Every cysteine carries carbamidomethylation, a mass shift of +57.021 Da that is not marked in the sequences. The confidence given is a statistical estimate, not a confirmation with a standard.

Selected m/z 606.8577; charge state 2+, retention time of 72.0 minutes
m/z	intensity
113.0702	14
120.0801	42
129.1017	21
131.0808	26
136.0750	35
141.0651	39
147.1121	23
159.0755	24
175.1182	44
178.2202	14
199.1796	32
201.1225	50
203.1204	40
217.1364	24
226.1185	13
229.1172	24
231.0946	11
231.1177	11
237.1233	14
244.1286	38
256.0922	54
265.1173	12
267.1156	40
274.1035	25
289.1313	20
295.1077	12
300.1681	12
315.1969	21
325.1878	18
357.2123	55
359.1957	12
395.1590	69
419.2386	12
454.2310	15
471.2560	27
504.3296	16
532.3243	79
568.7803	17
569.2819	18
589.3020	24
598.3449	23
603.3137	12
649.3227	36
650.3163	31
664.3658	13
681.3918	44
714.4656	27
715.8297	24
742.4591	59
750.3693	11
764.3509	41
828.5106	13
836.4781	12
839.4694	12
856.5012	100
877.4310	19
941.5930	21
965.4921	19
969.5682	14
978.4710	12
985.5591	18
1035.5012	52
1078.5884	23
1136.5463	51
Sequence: RYVLPLNID[Dehydrated]K (prob. 0.85)
Modified residues: dehydration on D9 | Calculated monoisotopic mass: 1211.7026 Da | Error: -1.5 ppm | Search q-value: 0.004 | Protein match: Retinoid isomerohydrolase (RPE65, Q16518) | Observed mass: 1211.701 Da
Fragment assignments: 147.1121 y(1) | 244.1286 y(2) | 357.2123 y(3) | 471.2560 y(4) | 681.3918 y(6) | 419.2386 b(3) | 532.3243 b(4) | 742.4591 b(6) | 856.5012 b(7) | 129.1017 y(1)-H2O | 226.1185 y(2)-H2O | 454.2310 y(4)-NH3 | 664.3658 y(6)-NH3 | 839.4694 b(7)-NH3 | 504.3296 a(4) | 714.4656 a(6) | 828.5106 a(7) | 598.3449 precursor-NH3(2+) | 325.1878 internal PLN | 136.0750 immonium Y

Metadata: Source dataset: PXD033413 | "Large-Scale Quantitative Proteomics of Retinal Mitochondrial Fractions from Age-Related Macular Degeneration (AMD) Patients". The sample originates from Homo sapiens. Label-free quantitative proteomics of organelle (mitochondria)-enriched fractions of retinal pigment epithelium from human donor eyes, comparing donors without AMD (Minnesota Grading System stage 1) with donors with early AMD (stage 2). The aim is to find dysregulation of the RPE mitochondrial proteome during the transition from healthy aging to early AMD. Conditions of this sample: material: retinal pigment epithelium, organelle-enriched fraction; clinical group: early AMD (Minnesota Grading System stage 2). The protease here was trypsin. The mass spectrometer was Orbitrap Fusion Lumos.